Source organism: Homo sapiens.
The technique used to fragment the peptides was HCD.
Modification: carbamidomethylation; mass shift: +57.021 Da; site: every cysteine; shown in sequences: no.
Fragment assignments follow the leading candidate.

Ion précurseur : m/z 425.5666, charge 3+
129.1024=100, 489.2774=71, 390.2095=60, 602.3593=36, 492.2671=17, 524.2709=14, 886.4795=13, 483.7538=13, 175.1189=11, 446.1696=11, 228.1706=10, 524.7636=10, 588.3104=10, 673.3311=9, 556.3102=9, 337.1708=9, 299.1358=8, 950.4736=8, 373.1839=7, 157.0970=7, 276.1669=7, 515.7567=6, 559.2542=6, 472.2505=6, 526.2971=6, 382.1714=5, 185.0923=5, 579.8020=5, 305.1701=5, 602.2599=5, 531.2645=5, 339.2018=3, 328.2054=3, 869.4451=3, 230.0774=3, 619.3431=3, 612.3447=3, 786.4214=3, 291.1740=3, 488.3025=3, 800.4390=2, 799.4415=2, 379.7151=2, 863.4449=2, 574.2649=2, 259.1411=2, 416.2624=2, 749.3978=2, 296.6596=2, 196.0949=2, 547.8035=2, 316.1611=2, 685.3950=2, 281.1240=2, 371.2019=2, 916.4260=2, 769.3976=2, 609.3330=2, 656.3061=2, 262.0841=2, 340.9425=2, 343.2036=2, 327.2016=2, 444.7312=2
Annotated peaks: 175.12 y1 +R; 276.17 y2 +T; 390.21 y3 +N; 489.28 y4 +V; 602.36 y5 +L; 749.40 y6 +M[+15.9949]; 863.44 y7 +N; 950.47 y8 +S; 524.27 y9(2+) +P; 588.31 y10(2+) +K; 228.17 b2 +VK; 526.30 b5 +PSN; 673.33 b6 +M[+15.9949]; 337.17 b6(2+); 786.42 b7 +L; 259.14 y2-NH3; 373.18 y3-NH3; 472.25 y4-NH3; 685.40 y6-CH4SO; 799.44 y7-CH4SO; 886.48 y8-CH4SO; 492.27 y9-CH4SO(2+); 515.76 y9-NH3(2+); 556.31 y10-CH4SO(2+); 579.80 y10-NH3(2+); 609.33 b6-CH4SO; 656.31 b6-NH3; 769.40 b7-NH3; 157.10 PS-CO internal; 185.09 PS internal; 262.08 NM[+15.9949] internal; 281.12 PSN-H2O internal; 299.14 PSN internal; 327.20 LVN internal; 446.17 PSNM[+15.9949] internal; 559.25 PSNM[+15.9949]L internal; 800.44 y7-CH4SO+i
Candidate: VKPSNM[+15.9949]LVNTR, confident
Modifications: oxidation on M6
Molecular formula: C53H95N17O17S
Calculated monoisotopic mass: 1273.6813 Da
Error: -2.6 ppm
Share of listed intensity explained: 67%
Protein: Dual specificity mitogen-activated protein kinase kinase 5 (MAP2K5, Q13163)
Taxon: Homo sapiens